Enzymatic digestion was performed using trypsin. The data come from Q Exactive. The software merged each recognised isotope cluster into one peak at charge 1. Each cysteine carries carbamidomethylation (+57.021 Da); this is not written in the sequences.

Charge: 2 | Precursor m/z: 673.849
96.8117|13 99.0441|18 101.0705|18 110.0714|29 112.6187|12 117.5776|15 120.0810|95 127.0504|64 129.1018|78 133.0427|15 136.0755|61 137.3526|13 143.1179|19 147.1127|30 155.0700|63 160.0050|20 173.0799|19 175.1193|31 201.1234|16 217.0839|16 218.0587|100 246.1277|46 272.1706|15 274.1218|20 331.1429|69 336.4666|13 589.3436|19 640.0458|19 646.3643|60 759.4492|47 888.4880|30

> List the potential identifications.
CGLQELGPGLFR
Chance of being right: 99%

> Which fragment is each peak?
immonium Q 101.0705, immonium F 120.0810, a1 133.0427, y1 175.1193, b2 218.0587, b3 331.1429, y5 589.3436, y6 646.3643, y7 759.4492, y8 888.4880

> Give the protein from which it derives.
Reticulon-4 receptor (RTN4R, Q9BZR6), residues 140 to 151.

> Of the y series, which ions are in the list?
y1, y5, y6, y7 and y8.

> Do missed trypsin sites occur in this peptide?
No missed cleavages.